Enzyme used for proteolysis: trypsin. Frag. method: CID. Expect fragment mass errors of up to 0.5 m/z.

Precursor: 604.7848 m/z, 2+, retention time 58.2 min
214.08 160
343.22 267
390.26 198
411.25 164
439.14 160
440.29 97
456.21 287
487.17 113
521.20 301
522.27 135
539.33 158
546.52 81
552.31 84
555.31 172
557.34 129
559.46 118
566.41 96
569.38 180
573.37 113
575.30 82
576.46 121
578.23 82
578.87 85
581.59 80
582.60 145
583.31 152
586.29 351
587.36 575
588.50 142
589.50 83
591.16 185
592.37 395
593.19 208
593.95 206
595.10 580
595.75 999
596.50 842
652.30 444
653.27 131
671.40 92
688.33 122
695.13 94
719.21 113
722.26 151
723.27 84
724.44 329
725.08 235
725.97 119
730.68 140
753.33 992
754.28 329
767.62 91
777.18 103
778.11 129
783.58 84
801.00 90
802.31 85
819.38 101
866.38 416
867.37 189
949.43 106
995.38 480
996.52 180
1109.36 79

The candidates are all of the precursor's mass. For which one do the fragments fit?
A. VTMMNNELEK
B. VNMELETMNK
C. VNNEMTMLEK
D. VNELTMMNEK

Option D, VNELTMMNEK.

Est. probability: 99%
Annotated peaks: precursor-H2O++ = 595.75, y6 = 753.33, y8 = 995.38, y5 = 652.30, y7 = 866.38, y6 iso1 = 754.28, y4 = 521.20, b4 = 456.21, b3 = 343.22, y3 = 390.26, y7 iso1 = 867.37, y8 iso1 = 996.52, y9++ = 555.31, b2 = 214.08, b4-NH3 = 439.14, b5-H2O = 539.33, y4 iso1 = 522.27, y5 iso1 = 653.27, b5 = 557.34, b6 = 688.33, b7 = 819.38, b7-NH3 = 802.31, y9 = 1109.36